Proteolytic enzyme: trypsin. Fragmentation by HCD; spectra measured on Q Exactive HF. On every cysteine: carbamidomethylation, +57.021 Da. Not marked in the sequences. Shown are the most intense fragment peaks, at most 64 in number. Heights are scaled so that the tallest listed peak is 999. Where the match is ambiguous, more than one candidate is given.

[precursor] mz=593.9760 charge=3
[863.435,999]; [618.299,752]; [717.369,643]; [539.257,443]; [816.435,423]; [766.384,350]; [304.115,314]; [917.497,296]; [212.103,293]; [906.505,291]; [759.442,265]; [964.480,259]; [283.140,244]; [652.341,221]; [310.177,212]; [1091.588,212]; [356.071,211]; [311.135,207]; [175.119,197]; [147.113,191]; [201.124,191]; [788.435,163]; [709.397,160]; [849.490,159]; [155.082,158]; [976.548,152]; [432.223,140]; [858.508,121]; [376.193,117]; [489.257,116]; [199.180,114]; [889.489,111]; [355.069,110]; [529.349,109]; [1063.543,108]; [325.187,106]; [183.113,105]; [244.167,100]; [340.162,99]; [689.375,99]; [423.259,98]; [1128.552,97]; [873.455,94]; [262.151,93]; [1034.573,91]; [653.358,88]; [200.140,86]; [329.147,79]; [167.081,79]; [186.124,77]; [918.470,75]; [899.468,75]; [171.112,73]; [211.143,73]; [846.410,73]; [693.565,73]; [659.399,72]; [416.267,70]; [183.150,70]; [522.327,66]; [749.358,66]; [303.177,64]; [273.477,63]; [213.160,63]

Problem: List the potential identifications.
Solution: RGFQEVVTPNIYNSR
Confidence: 99%

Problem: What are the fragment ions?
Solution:
y1: 175.12
int. VT-H2O: 183.11
int. VT: 201.12
int. PN: 212.10
y2: 262.15
int. PNI: 325.19
y3: 376.19
y7 2+: 432.22
b4: 489.26
y4: 539.26
b5: 618.30
y5: 652.34
a6: 689.38
b6: 717.37
y6-NH3: 749.36
y6: 766.38
a7: 788.44
b7: 816.44
y7-NH3: 846.41
y7: 863.44
b8-H2O: 899.47
y8: 964.48
y9: 1063.54

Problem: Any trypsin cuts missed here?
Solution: Cleavage did not occur after R1; the total is 1.